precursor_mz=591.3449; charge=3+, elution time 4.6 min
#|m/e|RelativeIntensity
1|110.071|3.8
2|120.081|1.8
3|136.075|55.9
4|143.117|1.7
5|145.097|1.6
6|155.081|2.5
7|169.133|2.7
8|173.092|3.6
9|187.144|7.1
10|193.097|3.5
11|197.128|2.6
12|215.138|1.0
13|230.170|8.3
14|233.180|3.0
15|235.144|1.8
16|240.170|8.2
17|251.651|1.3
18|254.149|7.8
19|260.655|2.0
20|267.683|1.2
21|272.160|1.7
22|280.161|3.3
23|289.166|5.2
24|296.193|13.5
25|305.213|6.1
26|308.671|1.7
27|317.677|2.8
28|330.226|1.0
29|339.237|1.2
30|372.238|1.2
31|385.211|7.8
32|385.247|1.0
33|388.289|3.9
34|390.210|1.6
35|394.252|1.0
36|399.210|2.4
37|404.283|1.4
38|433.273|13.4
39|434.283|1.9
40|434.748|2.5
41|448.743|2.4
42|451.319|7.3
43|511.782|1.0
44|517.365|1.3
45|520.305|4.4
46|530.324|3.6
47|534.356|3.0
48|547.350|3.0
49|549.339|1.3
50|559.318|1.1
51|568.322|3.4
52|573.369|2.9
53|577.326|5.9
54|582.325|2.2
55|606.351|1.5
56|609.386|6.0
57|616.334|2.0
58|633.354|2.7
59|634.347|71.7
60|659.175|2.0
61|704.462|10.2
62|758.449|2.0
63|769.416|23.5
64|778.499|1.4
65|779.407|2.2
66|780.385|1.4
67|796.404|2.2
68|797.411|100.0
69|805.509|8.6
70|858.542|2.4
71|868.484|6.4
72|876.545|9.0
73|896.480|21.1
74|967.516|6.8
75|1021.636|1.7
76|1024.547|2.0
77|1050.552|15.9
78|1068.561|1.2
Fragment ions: y1 +K(+304.21) 451.319, y2 +T(-18.01) 534.356, y2++ 267.683, y3++ +G 296.193, y4 +I 704.462, y5 +T 805.509, y6 +A 876.545, b1 +(+304.21)-Q 433.273, b2 +S 520.305, b3 +G 577.326, b4 +G 634.347, b5 +Y 797.411, b6 +V 896.480, b7 +A 967.516, b8 +T 1068.561, y3-H2O 573.369, y5-H2O++ 394.252, y6-H2O 858.542, b3-H2O 559.318, b4-H2O 616.334, b5-H2O 779.407, b5-NH3 780.385, b8-H2O 1050.552, a4 606.351, a5 769.416, a6 868.484, int(AT-CO) 145.097, int(AT-H2O) 155.081, int(AT) 173.092, int(TI-CO) 187.144, int(TI-H2O) 197.128, int(TI) 215.138, int(IGT(-18.01)) 254.149, int(VAT) 272.160, int(VATI) 385.247, immonium Y 136.075, intact tag 305.213
Top hit: (+304.21)-QSGGYVATIGT(-18.01)K(+304.21) - fairly confident
Modified residues: a TMTpro tag on the N-terminus, dehydration on T11 and a TMTpro tag on K12
Theoretical neutral mass: 1771.0125 Da
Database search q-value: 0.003
Source protein: Regucalcin (RGN, Q15493)
Location: 65-76
Order taken from the database: none

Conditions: The origin of the sample is Homo sapiens. Recorded for this sample: run type: fraction series; material: spinal cord tissue; extract: high-pH reversed-phase peptide fraction; fraction: 05. Proteolytic enzyme: trypsin. Instrument used: Orbitrap Astral. Fragmentation used: HCD.